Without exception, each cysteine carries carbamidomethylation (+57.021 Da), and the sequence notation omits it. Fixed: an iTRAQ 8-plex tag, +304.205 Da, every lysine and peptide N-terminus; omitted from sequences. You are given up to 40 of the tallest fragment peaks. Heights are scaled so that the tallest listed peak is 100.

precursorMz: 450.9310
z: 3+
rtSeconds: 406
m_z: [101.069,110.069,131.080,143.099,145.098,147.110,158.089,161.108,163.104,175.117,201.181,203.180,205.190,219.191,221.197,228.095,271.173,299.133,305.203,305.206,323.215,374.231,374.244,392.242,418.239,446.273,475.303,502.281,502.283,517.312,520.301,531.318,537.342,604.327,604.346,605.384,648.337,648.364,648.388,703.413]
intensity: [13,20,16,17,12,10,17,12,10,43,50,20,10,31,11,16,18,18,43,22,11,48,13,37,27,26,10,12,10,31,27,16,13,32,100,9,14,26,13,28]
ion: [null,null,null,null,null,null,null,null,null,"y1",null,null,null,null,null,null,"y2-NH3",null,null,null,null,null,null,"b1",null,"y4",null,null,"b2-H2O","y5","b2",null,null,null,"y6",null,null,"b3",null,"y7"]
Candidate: SQQVSASALR (almost certain, 99%)
Modifications: only the fixed ones | Calculated mass: 1349.7570 Da | Intensity explained: 38% | Cleavages seen: 7 of 9 | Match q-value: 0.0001 | Observed mass: 1349.771 Da | Residues whose order the peaks leave open: S7-L9

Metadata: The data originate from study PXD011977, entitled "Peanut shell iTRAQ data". Sample organism: Arachis hypogaea. Experimental condition: run type: fraction series; material: shell; extract: high-pH reversed-phase peptide fraction; itraq channels: mixed treatment conditions. The digest was prepared with trypsin. Acquisition instrument: TripleTOF 5600.